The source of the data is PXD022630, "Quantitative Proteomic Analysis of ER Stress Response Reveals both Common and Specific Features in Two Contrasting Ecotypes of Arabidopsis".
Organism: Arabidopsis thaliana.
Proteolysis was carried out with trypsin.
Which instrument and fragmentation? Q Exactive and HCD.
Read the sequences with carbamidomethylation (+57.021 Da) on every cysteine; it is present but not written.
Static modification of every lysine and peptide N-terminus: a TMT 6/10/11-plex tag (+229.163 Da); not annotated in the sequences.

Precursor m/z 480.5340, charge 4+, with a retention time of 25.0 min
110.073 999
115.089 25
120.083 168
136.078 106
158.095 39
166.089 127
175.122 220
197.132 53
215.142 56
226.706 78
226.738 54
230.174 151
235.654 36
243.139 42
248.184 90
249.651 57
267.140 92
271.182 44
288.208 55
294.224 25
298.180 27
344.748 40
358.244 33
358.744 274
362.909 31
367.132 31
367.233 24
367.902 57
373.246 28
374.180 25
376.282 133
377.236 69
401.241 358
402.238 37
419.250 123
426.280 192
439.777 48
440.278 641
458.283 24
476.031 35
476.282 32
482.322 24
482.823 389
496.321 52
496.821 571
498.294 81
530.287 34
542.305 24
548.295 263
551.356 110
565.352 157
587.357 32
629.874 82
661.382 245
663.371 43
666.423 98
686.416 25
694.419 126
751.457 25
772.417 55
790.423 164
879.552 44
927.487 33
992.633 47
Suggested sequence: KEYIHEIEMLR (99%)
Modifications: only the fixed ones
Chemical formula: C81[13C]8H145N19[15N]2O23S
Mass error: +16.5 ppm
Explained intensity: 67%
Cleavages seen: 10 of 10
Measured neutral mass: 1918.107 Da
Order not shown by the fragments: none
Peak labels:
175.122	y1
288.208	y2
419.250	y3
548.295	y4
661.382	y5
790.423	y6
927.487	y7
294.224	b1(2+)
358.744	b2(2+)
879.552	b3
440.278	b3(2+)
992.633	b4
496.821	b4(2+)
565.352	b5(2+)
377.236	b5(3+)
629.874	b6(2+)
686.416	b7(2+)
158.095	y1-NH3
271.182	y2-NH3
401.241	y3-H2O
530.287	y4-H2O
772.417	y6-H2O
476.031	precursor-H2O(4+)
215.142	internal EI-CO
243.139	internal EI
374.180	internal IEM
110.073	H immonium
136.078	Y immonium
230.174	intact tag
402.238	y3-H2O 13C
476.282	precursor-H2O(4+) 13C